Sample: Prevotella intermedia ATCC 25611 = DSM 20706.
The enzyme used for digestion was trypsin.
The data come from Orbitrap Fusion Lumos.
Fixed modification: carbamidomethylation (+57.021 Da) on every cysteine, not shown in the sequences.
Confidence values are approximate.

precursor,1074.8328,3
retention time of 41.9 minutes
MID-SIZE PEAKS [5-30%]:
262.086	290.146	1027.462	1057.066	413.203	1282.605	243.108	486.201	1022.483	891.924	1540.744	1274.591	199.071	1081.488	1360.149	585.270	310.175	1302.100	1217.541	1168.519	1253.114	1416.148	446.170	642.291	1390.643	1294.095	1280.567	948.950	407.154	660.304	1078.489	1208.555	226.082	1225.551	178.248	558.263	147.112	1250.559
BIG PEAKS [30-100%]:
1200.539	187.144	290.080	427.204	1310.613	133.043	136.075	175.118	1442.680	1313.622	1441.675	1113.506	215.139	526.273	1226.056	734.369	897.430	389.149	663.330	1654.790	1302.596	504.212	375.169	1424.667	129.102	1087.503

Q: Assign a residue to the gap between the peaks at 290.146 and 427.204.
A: Between the peaks lies a gap of 137.058, matching histidine (H), for which the residue mass is 137.059.

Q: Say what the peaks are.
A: 175.118 (y1), 290.146 (y2), 427.204 (y3), 526.273 (y4), 663.330 (y5), 734.369 (y6), 897.430 (y7), 1113.506 (y9), 1200.539 (y10), 1313.622 (y11), 1441.675 (y12), 1540.744 (y13), 1654.790 (y14), 891.924 (y15 2+), 948.950 (y16 2+), 1022.483 (y17 2+), 1225.551 (y20 2+), 1310.613 (y22 2+), 1360.149 (y23 2+), 1424.667 (y24 2+), 215.139 (b2), 375.169 (b3), 504.212 (b4), 660.304 (b6), 1078.489 (y18-NH3 2+), 1302.100 (y22-NH3 2+), 1416.148 (y24-NH3 2+), 486.201 (b4-H2O), 585.270 (b5-H2O), 642.291 (b6-H2O), 187.144 (a2), 243.108 (internal NQ), 262.086 (internal CE-CO), 290.080 (internal CE), 389.149 (internal CEV), 407.154 (internal NYE), 446.170 (internal CEVG), 133.043 (immonium C(cam)), 136.075 (immonium Y), 1302.596 (y22-NH3 2+ 13C), 1442.680 (y12 13C)

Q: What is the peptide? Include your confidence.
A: TLCEVGLNYEFNQNVQLSSEYAHVHDR [confident]

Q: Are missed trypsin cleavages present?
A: Missed cleavages: none.

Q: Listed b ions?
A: b2, b3, b4 and b6.

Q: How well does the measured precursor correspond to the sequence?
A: Since the calculated m/z is 1074.8352, the error works out to -2.2 ppm.

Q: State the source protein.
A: Porin (CTI16_04470, A0AAJ3RJP7), residues 327 to 353.